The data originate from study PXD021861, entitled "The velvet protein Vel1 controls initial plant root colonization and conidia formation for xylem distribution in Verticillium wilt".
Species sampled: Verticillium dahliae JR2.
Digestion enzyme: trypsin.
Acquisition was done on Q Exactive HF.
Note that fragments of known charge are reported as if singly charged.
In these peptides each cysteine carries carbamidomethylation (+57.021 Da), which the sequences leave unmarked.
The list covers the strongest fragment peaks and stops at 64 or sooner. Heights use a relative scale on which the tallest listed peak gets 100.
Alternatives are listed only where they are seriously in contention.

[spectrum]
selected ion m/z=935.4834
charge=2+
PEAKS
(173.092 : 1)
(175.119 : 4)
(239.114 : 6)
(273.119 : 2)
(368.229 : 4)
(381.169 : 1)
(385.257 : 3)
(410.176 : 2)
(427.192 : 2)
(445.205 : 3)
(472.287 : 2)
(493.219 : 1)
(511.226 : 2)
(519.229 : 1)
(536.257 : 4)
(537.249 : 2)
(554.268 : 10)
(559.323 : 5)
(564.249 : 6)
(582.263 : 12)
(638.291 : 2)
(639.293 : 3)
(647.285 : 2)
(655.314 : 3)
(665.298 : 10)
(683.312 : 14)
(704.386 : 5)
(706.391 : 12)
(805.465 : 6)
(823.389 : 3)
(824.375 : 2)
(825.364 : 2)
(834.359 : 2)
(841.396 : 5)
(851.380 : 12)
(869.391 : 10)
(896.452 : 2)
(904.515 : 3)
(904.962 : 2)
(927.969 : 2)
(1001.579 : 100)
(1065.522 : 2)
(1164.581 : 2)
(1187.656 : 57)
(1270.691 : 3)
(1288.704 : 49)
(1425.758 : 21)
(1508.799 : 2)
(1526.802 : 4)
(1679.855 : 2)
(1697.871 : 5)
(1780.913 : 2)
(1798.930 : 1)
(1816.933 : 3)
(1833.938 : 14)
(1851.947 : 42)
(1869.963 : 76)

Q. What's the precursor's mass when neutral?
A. The neutral mass is 1868.952 Da, from (m/z − 1.00728) × 2.

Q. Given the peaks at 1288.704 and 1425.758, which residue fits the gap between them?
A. The residue mass of histidine (H) is 137.059, which matches the gap of 137.054.

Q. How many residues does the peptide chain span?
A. It contains 17 residues.

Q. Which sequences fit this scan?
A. ATGNTHTWPVVFSSPIR, 99%

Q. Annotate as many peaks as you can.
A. 175.119 y1+, 385.257 y3+, 472.287 y4+, 559.323 y5+, 706.391 y6+, 805.465 y7+, 904.515 y8+, 1001.579 y9+, 1187.656 y10+, 1288.704 y11+, 1425.758 y12+, 1526.802 y13+, 1697.871 y15+, 1798.930 y16+, 173.092 b2+, 445.205 b5+, 582.263 b6+, 683.312 b7+, 869.391 b8+, 1065.522 b10+, 1164.581 b11+, 368.229 y3-NH3+, 1270.691 y11-H2O+, 704.386 y12-H2O++, 1508.799 y13-H2O+, 1679.855 y15-H2O+, 1780.913 y16-H2O+, 427.192 b5-H2O+, 564.249 b6-H2O+, 665.298 b7-H2O+, 851.380 b8-H2O+, 554.268 a6+, 655.314 a7+, 841.396 a8+, 1869.963 prec+, 239.114 int. TH, 273.119 int. TGN, 410.176 int. GNTH

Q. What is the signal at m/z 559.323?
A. m/z 559.323 is labelled y5+, which refers to the last 5 residues (SSPIR), charge 1+.

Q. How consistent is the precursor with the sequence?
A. The mass error is -0.6 ppm, as the calculated m/z is 935.4839.